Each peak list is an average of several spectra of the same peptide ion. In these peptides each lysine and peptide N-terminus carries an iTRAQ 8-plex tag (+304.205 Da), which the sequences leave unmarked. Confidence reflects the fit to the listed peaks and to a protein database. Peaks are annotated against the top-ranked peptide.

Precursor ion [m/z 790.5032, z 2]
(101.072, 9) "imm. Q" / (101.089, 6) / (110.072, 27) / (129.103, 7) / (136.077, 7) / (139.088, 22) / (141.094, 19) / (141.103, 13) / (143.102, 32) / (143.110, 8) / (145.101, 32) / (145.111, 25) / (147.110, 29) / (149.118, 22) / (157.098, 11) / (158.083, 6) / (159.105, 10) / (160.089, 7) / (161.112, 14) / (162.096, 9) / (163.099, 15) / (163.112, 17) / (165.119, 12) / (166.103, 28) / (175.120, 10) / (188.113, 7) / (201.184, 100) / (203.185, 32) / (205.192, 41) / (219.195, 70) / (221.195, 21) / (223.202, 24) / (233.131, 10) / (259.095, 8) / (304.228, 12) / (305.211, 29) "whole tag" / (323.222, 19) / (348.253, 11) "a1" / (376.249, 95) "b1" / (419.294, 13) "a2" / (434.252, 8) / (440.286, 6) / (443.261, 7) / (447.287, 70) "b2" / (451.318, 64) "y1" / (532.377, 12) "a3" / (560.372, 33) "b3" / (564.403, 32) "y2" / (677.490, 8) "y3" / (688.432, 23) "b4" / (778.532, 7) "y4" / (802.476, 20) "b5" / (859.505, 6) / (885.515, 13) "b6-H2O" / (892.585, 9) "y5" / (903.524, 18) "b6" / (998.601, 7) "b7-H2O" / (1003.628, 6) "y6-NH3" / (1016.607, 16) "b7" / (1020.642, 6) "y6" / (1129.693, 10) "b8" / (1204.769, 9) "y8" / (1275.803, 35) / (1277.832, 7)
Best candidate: AALQNTILK
Chance of being right: 99%
Not ruled out: -
Modifications: only the fixed ones
Monoisotopic mass: 1578.9919 Da
Matched intensity: 39%
Protein match: NADH-quinone oxidoreductase subunit C/D (nuoC, P33599)
Residues: 393-401
Protein's organism: Escherichia coli
Order not shown by the fragments: none

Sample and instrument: Sampled organism(s): Escherichia coli. How were the ions fragmented? By HCD.